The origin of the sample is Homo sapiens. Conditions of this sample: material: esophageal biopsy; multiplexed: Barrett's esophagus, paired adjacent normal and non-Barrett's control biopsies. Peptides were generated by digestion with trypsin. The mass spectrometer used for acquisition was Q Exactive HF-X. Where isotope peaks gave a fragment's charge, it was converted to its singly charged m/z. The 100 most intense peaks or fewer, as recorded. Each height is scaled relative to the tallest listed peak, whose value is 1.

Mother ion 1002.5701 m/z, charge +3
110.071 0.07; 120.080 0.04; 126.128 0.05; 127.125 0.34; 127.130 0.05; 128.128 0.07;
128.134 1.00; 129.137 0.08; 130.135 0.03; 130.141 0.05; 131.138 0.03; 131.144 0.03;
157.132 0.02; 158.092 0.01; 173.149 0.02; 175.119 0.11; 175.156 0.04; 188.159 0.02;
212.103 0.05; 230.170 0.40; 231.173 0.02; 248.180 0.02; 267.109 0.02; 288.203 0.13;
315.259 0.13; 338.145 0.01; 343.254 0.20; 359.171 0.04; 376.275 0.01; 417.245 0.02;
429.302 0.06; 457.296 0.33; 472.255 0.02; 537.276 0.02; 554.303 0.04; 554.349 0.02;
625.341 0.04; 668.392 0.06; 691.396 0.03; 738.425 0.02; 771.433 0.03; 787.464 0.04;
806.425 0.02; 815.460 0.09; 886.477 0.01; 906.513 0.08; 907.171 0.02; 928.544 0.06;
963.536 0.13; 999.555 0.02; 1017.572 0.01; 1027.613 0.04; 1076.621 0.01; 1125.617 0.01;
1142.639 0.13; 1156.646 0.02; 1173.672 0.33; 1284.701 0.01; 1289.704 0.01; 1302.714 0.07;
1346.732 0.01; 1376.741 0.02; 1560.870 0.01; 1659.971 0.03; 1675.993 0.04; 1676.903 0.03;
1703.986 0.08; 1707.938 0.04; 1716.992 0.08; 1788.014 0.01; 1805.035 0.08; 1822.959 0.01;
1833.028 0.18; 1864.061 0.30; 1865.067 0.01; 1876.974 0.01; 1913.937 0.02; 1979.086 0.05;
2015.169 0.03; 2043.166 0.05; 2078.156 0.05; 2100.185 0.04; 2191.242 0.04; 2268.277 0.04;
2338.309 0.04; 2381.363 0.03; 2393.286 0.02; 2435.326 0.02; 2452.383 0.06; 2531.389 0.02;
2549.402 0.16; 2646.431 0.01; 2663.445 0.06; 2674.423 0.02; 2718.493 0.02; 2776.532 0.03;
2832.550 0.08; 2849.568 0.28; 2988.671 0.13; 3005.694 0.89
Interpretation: [TMT6plex]-LNPNFLVDFGK[TMT6plex]EPLGPALAHELR
Estimated probability: 99%
Chemical formula: C134[13C]8H223N33[15N]2O36; Precursor error: -0.6 ppm; Share of listed intensity explained: 88%; Cleavages seen: 21 of 22; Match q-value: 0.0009; Protein match: Methanethiol oxidase (SELENBP1, Q13228); Species: Homo sapiens; Precursor neutral mass: 3004.688 Da; Order not fixed by the main ion series: P16-A17
Explained peaks: y(1) +R (175.119); y(2) +L (288.203); y(3) +E (417.245); y(4) +H (554.303); y(5) +A (625.341); y(6) +L (738.425); y(8) +PA (906.513); y(9) +G (963.536); y(10) +L (1076.621); y(11) +P (1173.672); y(12) +E (1302.714); y(13) +K[TMT6plex] (1659.971); y(14) +G (1716.992); y(15) +F (1864.061); y(16) +D (1979.086); y(17) +V (2078.156); y(18) +L (2191.242); y(19) +F (2338.309); y(21) +PN (2549.402); y(22) +N (2663.445); b(1) +[TMT6plex]-L (343.254); b(2) +N (457.296); b(3) +P (554.349); b(4) +N (668.392); b(5) +F (815.460); b(6) +L (928.544); b(7) +V (1027.613); b(8) +D (1142.639); b(9) +F (1289.704); b(10) +G (1346.732); b(11) +K[TMT6plex] (1703.986); b(12) +E (1833.028); b(14) +PL (2043.166); b(15) +G (2100.185); b(17) +PA (2268.277); b(18) +L (2381.363); b(19) +A (2452.383); b(21) +HE (2718.493); y(1)-NH3 (158.092); y(4)-NH3 (537.276); y(11)-NH3 (1156.646); y(12)-H2O (1284.701); y(21)-H2O (2531.389); y(22)-NH3 (2646.431); b(8)-NH3 (1125.617); a(1) (315.259); a(2) (429.302); a(5) (787.464); a(11) (1675.993); a(12) (1805.035); a(14) (2015.169); prec (3005.694); int. NP (212.103); int. HE (267.109); int. AHE (338.145); int. PNF (359.171); int. PNFL (472.255); int. FGK[TMT6plex]E (691.396); imm(H) (110.071); imm(F) (120.080); whole tag (230.170); reporter ion (126.128); reporter ion (127.125); reporter ion (127.130); reporter ion (128.128); reporter ion (128.134); reporter ion (129.137); reporter ion (130.135); reporter ion (130.141); reporter ion (131.138); reporter ion (131.144); whole tag M+1 (231.173); y(15) M+1 (1865.067)